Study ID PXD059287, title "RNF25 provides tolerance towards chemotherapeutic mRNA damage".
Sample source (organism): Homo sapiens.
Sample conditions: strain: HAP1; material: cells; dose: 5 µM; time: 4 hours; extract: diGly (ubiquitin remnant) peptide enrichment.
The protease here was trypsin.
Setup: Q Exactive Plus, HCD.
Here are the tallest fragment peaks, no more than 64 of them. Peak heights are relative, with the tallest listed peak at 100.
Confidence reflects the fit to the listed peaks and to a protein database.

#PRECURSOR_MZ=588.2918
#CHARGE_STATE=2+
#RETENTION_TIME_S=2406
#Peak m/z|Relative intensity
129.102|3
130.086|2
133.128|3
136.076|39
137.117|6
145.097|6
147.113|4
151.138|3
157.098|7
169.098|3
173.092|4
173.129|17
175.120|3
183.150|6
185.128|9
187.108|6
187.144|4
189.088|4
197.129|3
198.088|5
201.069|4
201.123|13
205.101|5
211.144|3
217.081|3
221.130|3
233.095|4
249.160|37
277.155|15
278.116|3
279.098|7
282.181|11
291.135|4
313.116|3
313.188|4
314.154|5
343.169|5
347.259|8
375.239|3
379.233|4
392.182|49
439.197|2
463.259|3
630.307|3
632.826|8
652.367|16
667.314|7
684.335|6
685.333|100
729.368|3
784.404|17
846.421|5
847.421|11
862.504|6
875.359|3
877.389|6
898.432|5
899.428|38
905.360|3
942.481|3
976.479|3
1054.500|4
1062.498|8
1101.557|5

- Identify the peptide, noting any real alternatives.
  LYDVPANSMR[Label:13C(6)15N(4)], 0.99

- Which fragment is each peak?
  [(136.076, "imm Y"), (169.098, "int(PA)"), (185.128, "y1"), (197.129, "int(VP)"), (249.160, "a2"), (277.155, "b2"), (279.098, "int(YD)"), (343.169, "y6++"), (392.182, "b3"), (685.333, "y6"), (784.404, "y7"), (899.428, "y8"), (1062.498, "y9")]

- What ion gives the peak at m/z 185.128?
  The m/z 185.128 peak is y1, meaning the last residue (R), charge 1+.

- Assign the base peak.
  At m/z 685.333 the ion is y6, which denotes the last 6 residues (PANSMR), charge 1+.

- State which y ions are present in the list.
  y1, y6, y7, y8 and y9.